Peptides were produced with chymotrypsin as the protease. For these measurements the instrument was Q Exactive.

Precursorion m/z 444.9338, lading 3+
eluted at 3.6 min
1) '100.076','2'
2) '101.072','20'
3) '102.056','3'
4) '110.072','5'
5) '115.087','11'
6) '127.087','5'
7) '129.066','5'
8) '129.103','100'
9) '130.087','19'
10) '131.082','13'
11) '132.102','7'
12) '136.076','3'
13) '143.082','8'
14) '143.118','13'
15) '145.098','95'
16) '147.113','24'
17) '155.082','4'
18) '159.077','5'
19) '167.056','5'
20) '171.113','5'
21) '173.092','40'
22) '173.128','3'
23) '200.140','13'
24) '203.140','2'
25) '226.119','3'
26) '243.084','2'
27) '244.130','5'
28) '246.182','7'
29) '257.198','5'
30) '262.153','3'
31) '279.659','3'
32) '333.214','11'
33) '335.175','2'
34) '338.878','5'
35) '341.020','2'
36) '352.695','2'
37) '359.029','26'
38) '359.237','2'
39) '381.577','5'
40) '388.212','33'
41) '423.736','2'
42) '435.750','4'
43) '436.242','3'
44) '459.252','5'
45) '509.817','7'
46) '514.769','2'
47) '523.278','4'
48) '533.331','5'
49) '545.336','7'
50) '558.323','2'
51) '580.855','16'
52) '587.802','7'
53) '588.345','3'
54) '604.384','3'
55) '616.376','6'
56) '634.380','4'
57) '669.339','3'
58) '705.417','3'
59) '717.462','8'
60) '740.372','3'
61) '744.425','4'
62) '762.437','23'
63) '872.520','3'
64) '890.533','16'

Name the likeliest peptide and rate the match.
{"TAAAKKGATSISVK": 0.99}

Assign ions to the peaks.
y1 147.113 | y2 246.182 | y3 333.214 | y5 533.331 | y6 634.380 | y7 705.417 | y8 762.437 | y9 890.533 | y10^2 509.817 | y11^2 545.336 | y12^2 580.855 | y13^2 616.376 | b2 173.092 | b3 244.130 | y1-H2O 129.103 | y1-NH3 130.087 | y8-H2O 744.425 | y9-H2O 872.520 | b2-H2O 155.082 | b3-H2O 226.119 | a2 145.098 | int GA-CO 101.072 | int AA-CO 115.087 | int GA 129.066 | int AA 143.082 | int AK 200.140 | int KK 257.198

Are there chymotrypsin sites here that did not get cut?
No missed sites.

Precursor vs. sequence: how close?
The theoretical m/z is 444.9330, which gives an error of +1.7 ppm.